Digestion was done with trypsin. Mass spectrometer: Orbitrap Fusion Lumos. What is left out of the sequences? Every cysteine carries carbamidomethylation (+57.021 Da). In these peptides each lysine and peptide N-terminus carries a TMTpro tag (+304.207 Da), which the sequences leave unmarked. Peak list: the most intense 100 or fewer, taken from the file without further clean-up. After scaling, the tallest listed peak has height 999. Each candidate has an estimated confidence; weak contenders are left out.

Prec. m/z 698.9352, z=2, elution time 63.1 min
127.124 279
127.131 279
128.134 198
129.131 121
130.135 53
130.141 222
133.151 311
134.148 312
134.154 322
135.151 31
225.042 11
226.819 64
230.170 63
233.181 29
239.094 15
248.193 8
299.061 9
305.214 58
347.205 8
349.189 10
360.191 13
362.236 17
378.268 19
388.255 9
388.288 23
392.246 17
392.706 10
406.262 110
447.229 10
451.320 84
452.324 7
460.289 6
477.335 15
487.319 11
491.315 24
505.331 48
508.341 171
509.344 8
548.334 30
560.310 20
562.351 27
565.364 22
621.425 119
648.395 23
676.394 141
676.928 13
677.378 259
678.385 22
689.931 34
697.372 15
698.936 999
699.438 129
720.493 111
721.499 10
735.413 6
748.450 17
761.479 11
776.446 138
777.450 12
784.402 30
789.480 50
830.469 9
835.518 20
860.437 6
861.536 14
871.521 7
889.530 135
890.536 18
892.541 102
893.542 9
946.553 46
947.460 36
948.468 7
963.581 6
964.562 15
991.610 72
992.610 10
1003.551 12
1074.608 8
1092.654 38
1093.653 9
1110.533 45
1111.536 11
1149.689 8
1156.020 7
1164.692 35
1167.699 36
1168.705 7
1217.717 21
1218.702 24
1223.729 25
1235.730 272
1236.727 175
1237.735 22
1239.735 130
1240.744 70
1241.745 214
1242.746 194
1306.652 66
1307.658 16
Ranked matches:
1) TVGDVLGK | 99%
Mods: only the fixed ones
Elemental formula: C50[13C]14H111N11[15N]4O18
Precursor mass error: -1.7 ppm
Explained intensity: 69%
Bond coverage: 7 of 7
Neutral mass: 1395.856 Da
Fragment assignments: p++ (698.936), tag reporter (134.154), tag reporter (134.148), tag reporter (133.151), tag reporter (127.131), tag reporter (127.124), b(4) (677.378), tag reporter (130.141), tag reporter (128.134), y(2) (508.341), b(5) (776.446), b(6) (889.530), p++ isotope (699.438), tag reporter (129.131), y(3) (621.425), y(4) (720.493), b(1) (406.262), y(6) (892.541), y(1) (451.320), y(7) (991.610), whole tag (305.214), tag reporter (130.135), b(2) (505.331), b(7) (946.553), p-H2O++ (689.931), tag reporter (135.151), b(3) (562.351), y(2)-NH3 (491.315), b(4) isotope (678.385), y(5) (835.518), a(1) (378.268), b(6) isotope (890.536), a(5) (748.450), a(2) (477.335), a(6) (861.536), b(5) isotope (777.450), b(2)-H2O (487.319), y(7) isotope (992.610), y(4) isotope (721.499), y(6) isotope (893.542), y(2) isotope (509.344), y(1) isotope (452.324), b(6)-H2O (871.521)